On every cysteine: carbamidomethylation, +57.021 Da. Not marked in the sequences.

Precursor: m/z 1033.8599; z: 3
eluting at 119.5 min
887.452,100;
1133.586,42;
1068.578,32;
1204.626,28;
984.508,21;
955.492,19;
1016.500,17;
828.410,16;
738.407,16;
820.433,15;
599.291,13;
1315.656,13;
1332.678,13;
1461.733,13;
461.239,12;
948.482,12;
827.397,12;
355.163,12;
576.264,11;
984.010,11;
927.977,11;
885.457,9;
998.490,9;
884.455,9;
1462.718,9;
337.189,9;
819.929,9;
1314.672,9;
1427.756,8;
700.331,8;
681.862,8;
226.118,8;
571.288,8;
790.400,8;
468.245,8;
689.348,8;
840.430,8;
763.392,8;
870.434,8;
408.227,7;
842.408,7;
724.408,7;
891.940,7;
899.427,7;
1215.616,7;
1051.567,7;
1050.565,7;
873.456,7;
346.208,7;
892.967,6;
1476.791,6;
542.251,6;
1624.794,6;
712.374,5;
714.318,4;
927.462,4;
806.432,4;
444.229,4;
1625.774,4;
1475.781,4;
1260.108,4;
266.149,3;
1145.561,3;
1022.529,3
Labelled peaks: 226.118: internal PQ; 266.149: internal PPA; 337.189: internal PPAA; 346.208: y_3; 355.163: internal PQE; 408.227: internal PPAAA; 444.229: y_8^2+; 461.239: y_4; 468.245: b_4; 542.251: internal PTLDD; 571.288: a_5; 576.264: y_5; 599.291: b_5; 689.348: y_6; 712.374: b_6; 714.318: internal PQEMLD; 738.407: b_14^2+; 790.400: y_7; 819.929: b_15^2+; 820.433: b_15^2+ iso1; 827.397: b_7; 870.434: y_8-NH3; 884.455: b_16^2+; 887.452: y_8; 948.482: b_17^2+; 955.492: b_8; 984.010: b_18^2+; 984.508: b_18^2+ iso1; 1016.500: y_19^2+; 1050.565: b_9-H2O; 1051.567: b_9-NH3; 1068.578: b_9; 1133.586: y_10; 1204.626: y_11; 1314.672: y_12-H2O; 1315.656: y_12-NH3; 1332.678: y_12; 1461.733: y_13; 1475.781: b_14; 1476.791: b_14 iso1; 1624.794: y_14
Proposed peptide: IPQEMLDKLPPAAAYEQAVFPTLDDQAK
Chance of being right: 99%
Alternatives: none
Mods: none
Formula: C140H219N33O44S
Calculated mass: 3098.5634 Da
Share of listed intensity explained: 77%
Bonds covered: 17 of 27
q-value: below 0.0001
Residues whose order the peaks leave open: I1-E4, P10-A14, V19-F20, Q26-K28

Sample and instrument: Proteins were digested with trypsin. Measurements were performed with Q Exactive as the instrument.